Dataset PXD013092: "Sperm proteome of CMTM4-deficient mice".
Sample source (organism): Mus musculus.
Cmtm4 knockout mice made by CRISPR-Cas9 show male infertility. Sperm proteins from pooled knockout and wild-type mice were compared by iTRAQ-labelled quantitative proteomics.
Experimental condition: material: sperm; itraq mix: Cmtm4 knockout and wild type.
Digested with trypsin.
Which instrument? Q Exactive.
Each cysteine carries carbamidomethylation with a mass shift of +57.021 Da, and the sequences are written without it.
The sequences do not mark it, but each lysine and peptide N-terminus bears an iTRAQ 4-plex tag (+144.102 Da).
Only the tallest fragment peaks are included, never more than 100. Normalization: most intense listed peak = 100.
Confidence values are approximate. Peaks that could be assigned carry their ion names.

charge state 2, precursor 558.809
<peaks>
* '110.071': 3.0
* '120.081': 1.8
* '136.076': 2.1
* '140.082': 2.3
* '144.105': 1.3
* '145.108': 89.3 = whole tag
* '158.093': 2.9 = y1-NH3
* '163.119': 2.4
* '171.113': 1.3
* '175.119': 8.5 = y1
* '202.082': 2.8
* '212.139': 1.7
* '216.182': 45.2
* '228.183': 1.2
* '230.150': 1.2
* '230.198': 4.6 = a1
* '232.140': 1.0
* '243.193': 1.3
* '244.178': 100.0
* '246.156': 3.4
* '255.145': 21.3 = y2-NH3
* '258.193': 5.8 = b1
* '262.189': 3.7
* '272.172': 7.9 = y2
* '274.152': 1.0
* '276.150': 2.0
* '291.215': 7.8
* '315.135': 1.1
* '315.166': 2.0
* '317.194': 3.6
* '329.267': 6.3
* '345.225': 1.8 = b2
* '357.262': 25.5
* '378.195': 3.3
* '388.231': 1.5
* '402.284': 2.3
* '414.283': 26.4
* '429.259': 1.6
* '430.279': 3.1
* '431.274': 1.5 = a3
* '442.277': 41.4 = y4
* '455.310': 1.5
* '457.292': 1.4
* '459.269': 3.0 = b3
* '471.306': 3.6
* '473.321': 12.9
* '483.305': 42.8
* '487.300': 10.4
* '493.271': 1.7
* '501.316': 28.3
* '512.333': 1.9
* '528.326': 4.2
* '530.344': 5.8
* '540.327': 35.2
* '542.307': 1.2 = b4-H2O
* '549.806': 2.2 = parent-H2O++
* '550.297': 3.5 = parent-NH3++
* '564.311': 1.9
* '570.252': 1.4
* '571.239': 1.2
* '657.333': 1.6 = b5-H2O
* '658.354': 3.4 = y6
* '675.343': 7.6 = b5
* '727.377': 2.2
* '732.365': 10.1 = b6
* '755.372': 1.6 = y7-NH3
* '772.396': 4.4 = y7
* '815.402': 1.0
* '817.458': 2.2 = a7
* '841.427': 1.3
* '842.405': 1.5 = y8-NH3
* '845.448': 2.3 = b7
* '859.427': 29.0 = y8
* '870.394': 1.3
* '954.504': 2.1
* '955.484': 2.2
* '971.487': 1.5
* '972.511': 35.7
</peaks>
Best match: LSNTDGLPR
Match confidence: 0.99
Competing matches: none
Calculated monoisotopic mass: 1115.6057 Da; Share of listed intensity explained: 36%; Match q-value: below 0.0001; Taxon: Mus musculus; Neutral mass: 1115.603 Da; Stretches of unproven order: T4-D5